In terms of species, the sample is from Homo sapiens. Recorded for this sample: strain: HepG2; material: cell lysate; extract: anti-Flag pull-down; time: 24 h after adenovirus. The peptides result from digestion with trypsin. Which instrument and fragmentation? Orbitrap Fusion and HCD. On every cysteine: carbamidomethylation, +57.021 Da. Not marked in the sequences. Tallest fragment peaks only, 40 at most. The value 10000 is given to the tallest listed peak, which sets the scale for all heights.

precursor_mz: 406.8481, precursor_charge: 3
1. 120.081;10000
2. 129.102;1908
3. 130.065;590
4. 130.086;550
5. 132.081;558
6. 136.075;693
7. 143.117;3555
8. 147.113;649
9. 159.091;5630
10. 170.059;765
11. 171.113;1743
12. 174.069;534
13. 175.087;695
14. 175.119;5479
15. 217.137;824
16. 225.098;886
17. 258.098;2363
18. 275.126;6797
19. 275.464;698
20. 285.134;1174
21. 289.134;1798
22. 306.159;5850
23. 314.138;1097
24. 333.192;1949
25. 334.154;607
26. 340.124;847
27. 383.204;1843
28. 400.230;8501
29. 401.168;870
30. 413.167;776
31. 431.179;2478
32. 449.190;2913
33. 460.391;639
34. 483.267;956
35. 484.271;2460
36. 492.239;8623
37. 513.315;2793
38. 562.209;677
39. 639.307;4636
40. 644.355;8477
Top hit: HHSSMFWMR
Reliability: confident, 99%
Modified residues: none; Precursor mass error: +0.2 ppm; Matched intensity: 53%; Bond coverage: 6 of 8; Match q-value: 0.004; Source protein: Protein arginine N-methyltransferase 5 (PRMT5, O14744); Location: 146-154; Organism: Homo sapiens; Neutral mass: 1217.522 Da; Cleavage: one end was not made by the enzyme
Marked peaks: 120.081 [imm(F)] | 159.091 [imm(W)] | 175.119 [y1] | 225.098 [b4^2] | 275.126 [b2] | 289.134 [y2-NH3] | 306.159 [y2] | 334.154 [int FW] | 431.179 [b4-H2O] | 449.190 [b4] | 492.239 [y3] | 639.307 [y4]